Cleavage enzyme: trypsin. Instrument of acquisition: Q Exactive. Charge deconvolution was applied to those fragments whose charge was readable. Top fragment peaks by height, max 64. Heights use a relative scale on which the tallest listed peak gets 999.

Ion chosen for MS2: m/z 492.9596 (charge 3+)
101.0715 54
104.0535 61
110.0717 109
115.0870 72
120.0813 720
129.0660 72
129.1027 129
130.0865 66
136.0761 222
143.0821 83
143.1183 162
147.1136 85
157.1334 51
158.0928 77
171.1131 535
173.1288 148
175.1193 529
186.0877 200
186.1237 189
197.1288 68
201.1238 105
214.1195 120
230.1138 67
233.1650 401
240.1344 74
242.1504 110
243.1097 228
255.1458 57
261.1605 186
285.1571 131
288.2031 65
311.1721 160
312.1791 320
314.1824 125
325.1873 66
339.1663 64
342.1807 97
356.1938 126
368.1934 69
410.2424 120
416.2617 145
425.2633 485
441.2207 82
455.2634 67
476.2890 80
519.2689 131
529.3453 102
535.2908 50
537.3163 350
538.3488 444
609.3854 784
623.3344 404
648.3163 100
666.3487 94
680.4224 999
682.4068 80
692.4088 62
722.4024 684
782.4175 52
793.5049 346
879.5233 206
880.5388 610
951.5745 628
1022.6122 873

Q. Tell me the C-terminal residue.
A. Arginine (R)

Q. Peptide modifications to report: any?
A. None to report.

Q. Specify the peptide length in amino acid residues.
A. It contains 15 residues.

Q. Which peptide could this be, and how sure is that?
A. LGANVAASLAALLHR
Conf.: 99%

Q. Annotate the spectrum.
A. int GA-28 = 101.07 | imm(H) = 110.07 | int AA-28 = 115.09 | int GA = 129.07 | int AA = 143.08 | a(2) = 143.12 | y(1)-17 = 158.09 | b(2) = 171.11 | int SL-28 = 173.13 | y(1) = 175.12 | int AN = 186.09 | int NV-28 = 186.12 | int SL = 201.12 | int NV = 214.12 | int AAS = 230.11 | b(3) = 242.15 | int GAN = 243.11 | y(4)-17^2+ = 261.16 | int ANV = 285.16 | y(2) = 312.18 | b(4)-17 = 339.17 | int GANV = 342.18 | b(4) = 356.19 | y(3) = 425.26 | b(5) = 455.26 | y(9)^2+ = 476.29 | y(4) = 538.35 | y(5) = 609.39 | y(6) = 680.42 | y(7) = 793.50 | y(8) = 880.54 | y(9) = 951.57 | y(10) = 1022.61